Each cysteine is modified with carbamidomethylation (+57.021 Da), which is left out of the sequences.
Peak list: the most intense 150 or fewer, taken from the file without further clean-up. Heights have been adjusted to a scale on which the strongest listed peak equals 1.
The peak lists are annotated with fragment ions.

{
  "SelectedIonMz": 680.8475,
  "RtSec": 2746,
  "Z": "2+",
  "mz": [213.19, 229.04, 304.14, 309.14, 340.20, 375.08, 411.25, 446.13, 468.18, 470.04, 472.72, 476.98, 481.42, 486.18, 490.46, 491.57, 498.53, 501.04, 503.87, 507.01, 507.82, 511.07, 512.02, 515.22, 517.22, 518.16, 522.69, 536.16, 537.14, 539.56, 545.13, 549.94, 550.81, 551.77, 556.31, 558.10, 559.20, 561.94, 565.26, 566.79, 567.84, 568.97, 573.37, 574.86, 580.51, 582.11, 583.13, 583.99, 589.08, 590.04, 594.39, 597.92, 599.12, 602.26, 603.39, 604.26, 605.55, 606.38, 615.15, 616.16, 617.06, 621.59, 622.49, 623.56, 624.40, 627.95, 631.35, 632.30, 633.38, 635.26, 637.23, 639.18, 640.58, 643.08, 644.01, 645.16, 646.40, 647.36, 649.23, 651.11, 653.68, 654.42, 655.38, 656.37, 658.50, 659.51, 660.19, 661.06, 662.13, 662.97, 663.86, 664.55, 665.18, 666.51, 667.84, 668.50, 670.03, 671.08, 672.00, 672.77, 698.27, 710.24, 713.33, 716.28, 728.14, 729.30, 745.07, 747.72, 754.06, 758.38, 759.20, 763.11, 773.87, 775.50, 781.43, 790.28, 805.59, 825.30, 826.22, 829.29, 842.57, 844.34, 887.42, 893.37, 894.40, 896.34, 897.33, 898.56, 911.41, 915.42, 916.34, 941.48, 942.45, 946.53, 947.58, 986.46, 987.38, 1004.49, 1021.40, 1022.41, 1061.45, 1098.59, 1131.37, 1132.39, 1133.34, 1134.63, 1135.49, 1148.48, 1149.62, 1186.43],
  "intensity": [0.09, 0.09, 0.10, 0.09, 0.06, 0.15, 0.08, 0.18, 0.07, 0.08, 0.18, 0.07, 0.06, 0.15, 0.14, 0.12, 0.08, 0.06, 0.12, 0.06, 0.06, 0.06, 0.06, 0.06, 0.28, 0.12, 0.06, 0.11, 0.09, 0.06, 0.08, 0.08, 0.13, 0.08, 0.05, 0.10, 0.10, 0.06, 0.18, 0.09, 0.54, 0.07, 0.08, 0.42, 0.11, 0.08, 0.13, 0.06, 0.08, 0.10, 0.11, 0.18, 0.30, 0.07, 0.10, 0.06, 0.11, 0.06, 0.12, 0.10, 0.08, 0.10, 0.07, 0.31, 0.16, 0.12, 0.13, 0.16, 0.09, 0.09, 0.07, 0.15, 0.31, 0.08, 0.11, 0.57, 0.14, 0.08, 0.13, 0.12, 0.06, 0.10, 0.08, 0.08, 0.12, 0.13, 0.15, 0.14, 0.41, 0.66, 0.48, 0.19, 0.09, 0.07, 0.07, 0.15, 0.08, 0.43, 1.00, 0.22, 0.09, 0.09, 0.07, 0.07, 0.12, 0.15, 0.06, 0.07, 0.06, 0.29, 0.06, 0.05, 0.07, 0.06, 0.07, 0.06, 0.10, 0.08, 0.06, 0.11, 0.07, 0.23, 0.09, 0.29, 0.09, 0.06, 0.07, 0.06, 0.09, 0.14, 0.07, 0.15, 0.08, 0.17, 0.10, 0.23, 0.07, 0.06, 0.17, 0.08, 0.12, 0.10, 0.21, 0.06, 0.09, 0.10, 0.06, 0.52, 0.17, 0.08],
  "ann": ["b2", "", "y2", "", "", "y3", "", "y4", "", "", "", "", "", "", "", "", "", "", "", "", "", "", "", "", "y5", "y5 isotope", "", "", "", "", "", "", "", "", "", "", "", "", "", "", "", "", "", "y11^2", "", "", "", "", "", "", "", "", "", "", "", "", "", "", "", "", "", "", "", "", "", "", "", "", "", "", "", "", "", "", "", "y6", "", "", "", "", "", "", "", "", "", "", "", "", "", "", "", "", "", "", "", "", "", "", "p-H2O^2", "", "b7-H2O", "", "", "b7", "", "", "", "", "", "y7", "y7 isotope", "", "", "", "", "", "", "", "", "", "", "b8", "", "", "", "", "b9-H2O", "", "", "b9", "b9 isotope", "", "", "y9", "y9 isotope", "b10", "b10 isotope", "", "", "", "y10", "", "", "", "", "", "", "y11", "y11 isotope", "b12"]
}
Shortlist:
- IVSDGMLQAAAER - high, 99%
Modified residues: none; Elemental formula: C56H97N17O20S; Bond coverage: 10 of 12; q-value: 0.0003; Observed mass: 1359.680 Da; Stretches of unproven order: I1-V2, G5-M6

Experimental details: Proteolysis was carried out with trypsin. Frag. method: CID. Expect fragment mass errors of up to 0.5 m/z.